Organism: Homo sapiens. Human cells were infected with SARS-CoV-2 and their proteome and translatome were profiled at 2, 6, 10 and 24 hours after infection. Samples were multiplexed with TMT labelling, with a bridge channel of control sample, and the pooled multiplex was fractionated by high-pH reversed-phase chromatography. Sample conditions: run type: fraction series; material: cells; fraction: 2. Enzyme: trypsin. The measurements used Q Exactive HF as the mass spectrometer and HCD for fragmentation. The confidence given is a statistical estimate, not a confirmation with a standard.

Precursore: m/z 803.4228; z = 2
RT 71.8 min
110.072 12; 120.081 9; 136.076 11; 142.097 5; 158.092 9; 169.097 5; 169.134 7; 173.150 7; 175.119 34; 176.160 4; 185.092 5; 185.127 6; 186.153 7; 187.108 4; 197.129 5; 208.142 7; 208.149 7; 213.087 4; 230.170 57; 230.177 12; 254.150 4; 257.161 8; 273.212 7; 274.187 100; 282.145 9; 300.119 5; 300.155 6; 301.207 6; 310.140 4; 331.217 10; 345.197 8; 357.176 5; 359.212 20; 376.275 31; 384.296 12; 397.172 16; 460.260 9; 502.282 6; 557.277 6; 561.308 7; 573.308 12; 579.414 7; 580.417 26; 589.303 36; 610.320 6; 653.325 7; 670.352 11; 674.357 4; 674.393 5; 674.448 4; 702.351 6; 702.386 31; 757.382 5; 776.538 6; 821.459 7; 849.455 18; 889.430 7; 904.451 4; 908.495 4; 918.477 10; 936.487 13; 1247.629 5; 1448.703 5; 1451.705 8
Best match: [+229.1629]-ETELFSPPSDVR (prob. 99%)
PTMs: a TMT 6/10/11-plex tag on the N-terminus
Molecular formula: C68[13C]4H113N16[15N]O24
Monoisotopic mass: 1604.8249 Da
Precursor mass error: +3.8 ppm
Backbone bonds with an ion: 8 of 11
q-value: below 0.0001
From protein: tRNA (guanine(37)-N(1))-methyltransferase (TRMT5, Q32P41)
Position in protein: 69-80
Protein's organism: Homo sapiens
Assignments: y2 (274.187); tag ion (230.170); b3 (589.303); y1 (175.119); b4 (702.386); b1 (359.212); b5 (849.455); internal PPSD (397.172); b6 (936.487); y6 (670.352); a1 (331.217); b6-H2O (918.477); internal SPP (282.145); imm(F) (120.081); b2 (460.260); y1-NH3 (158.092); y2-NH3 (257.161); a5 (821.459); a3 (561.308); y6-NH3 (653.325); y7 (757.382); y11 (1247.629); internal SP (185.092); a4 (674.393); internal PSD (300.119); a6 (908.495); y8 (904.451)